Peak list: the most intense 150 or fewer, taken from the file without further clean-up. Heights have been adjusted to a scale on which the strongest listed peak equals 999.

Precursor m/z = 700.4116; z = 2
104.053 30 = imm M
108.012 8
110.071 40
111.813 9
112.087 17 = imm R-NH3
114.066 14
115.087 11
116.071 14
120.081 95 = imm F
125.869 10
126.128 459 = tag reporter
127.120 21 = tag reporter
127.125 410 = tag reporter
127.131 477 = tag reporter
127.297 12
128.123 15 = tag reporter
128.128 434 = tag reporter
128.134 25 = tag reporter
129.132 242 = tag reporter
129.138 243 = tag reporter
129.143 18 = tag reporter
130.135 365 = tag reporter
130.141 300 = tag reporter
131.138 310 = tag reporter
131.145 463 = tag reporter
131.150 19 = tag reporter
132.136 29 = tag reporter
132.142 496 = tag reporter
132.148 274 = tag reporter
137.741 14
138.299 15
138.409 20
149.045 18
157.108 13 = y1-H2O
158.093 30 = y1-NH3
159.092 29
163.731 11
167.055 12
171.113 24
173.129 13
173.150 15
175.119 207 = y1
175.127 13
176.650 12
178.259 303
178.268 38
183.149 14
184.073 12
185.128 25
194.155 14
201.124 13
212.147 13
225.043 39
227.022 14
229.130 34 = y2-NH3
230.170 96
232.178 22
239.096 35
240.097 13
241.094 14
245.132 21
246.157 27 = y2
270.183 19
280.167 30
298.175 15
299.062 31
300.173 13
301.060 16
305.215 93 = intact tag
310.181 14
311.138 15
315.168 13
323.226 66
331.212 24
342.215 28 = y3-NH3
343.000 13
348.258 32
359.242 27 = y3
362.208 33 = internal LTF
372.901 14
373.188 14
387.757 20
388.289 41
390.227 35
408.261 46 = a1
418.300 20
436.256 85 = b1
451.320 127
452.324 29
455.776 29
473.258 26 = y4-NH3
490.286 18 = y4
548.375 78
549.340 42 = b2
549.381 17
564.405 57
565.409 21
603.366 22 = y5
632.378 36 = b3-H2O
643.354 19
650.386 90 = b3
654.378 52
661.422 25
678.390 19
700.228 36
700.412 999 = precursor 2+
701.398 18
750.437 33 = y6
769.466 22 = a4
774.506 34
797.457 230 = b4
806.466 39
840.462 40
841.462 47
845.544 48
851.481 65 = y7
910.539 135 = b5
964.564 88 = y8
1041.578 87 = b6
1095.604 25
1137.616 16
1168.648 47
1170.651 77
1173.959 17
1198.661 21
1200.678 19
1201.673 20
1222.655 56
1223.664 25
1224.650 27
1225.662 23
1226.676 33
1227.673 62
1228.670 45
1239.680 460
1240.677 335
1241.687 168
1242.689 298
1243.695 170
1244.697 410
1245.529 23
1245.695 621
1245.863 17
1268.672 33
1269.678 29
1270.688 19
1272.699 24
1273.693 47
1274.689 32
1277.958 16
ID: [TMTpro]-MLTFIMLAR
Confidence: confident, 99%
Calculated monoisotopic mass: 1398.8052 Da | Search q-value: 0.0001 | Source protein: Cullin-associated NEDD8-dissociated protein 2 (Cand2, Q6ZQ73) | Organism: Mus musculus | Measured neutral mass: 1398.809 Da | Order taken from the database: none

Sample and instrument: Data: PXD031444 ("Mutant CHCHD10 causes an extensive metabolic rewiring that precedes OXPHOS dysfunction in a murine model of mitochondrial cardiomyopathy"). Taxon: Mus musculus. Recorded for this sample: material: heart. The proteins were cleaved with trypsin. Mass spectrometer Orbitrap Fusion Lumos, fragmentation HCD.